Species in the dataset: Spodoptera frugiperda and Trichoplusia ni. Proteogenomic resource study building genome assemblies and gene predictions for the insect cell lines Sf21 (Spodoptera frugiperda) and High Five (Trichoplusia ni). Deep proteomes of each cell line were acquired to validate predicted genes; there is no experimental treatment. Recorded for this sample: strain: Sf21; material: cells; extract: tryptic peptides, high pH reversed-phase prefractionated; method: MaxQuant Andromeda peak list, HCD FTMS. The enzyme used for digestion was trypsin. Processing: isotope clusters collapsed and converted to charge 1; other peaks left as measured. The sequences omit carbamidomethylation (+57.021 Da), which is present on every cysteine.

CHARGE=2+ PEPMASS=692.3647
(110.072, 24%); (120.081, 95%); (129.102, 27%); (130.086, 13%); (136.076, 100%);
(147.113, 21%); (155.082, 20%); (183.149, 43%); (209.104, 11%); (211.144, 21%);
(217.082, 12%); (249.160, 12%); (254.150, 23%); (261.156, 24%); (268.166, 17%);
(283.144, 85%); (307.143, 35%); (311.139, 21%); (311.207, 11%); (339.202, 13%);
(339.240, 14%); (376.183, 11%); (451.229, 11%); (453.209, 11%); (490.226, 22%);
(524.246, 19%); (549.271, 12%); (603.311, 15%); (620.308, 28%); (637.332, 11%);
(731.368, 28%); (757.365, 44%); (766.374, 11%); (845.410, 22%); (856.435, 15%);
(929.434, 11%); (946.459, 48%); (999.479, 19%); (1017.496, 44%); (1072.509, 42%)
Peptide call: VGPLATNGALNN(+0.98)GGK
ID confidence: 0.98
Calculated monoisotopic mass: 1382.7154 Da | Error: -0.4 ppm | Observed mass: 1382.715 Da | Stretches of unproven order: V1-P3, G8-A9
Labelled peaks: a2+ 129.10; y1-NH3+ 130.09; y1+ 147.11; b3+ 254.15; y3+ 261.16; internal GPL 268.17; internal GPLA 339.20; y4+ 376.18; y5+ 490.23; y6+ 603.31; y8+ 731.37; y9+ 845.41; y10-NH3+ 929.43; y10+ 946.46; y11-H2O+ 999.48; y11+ 1017.50